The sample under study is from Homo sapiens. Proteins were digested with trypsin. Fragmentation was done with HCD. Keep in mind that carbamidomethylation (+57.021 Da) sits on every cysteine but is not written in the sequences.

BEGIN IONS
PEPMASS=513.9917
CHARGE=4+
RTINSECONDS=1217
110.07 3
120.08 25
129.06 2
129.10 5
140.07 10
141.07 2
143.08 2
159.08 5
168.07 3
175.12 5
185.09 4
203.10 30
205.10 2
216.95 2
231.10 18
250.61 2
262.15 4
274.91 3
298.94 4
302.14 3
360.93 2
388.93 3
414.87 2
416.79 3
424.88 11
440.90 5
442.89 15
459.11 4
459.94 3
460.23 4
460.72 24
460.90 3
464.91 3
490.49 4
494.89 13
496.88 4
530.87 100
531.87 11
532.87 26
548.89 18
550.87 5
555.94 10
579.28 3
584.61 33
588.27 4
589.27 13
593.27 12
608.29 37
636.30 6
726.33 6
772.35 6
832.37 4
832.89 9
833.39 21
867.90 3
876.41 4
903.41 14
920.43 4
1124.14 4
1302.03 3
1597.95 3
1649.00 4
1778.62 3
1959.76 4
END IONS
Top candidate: TEASGSESRVEPPHENGNR [90%]
Modified residues: none; Elemental formula: C81H129N29O34; Calculated mass: 2051.9257 Da; Mass error: +5.8 ppm; Protein: Serine/threonine-protein phosphatase 6 regulatory subunit 2 (PPP6R2, O75170); Order not fixed by the main ion series: T1-E2, G5-E11, N16-N18
Interpreted peaks:
m/z 175.12: y1 +R
m/z 460.23: y4 +NGN
m/z 589.27: y5 +E
m/z 726.33: y6 +H
m/z 920.43: y8 +PP
m/z 460.72: y8 2+
m/z 832.89: y15 2+
m/z 876.41: y16 2+ +S
m/z 584.61: y16 3+
m/z 608.29: y17 3+ +A
m/z 231.10: b2 +TE
m/z 302.14: b3 +A
m/z 903.41: y8-NH3
m/z 867.90: y16-NH3 2+
m/z 203.10: a2
m/z 110.07: imm(H)